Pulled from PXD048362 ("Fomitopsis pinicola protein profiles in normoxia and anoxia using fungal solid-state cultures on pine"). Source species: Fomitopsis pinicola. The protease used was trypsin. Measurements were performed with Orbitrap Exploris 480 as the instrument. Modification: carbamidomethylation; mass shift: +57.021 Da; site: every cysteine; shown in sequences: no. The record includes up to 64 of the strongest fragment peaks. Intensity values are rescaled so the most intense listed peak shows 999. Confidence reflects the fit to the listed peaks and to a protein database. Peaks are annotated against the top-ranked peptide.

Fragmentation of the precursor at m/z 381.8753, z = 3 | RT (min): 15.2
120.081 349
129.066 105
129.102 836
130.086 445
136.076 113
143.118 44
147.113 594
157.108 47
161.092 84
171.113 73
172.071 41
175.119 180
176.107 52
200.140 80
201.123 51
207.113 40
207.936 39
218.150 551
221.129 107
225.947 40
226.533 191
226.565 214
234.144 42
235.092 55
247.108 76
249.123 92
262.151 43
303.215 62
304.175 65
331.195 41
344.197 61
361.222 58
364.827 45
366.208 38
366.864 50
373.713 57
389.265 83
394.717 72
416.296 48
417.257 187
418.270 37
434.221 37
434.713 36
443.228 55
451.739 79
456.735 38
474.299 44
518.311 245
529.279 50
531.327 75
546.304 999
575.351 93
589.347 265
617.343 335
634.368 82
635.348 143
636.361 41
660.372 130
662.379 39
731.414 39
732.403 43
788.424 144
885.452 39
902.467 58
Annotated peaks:
y1	175.12
y2	303.22
y3	416.30
y4	531.33
y5	660.37
y6	731.41
y6++	366.21
y7	788.42
y7++	394.72
y8	902.47
y8++	451.74
b2	171.11
y1-H2O	157.11
y3-NH3++	200.14
y8-NH3	885.45
y8-NH3++	443.23
a2	143.12
Possible peptides:
- LGANGAEDIKR: 0.90
PTMs: none | Chemical formula: C47H82N16O17 | Backbone bonds with an ion: 9 of 10 | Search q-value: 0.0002 | Measured neutral mass: 1142.604 Da | Order taken from the database: L1-G2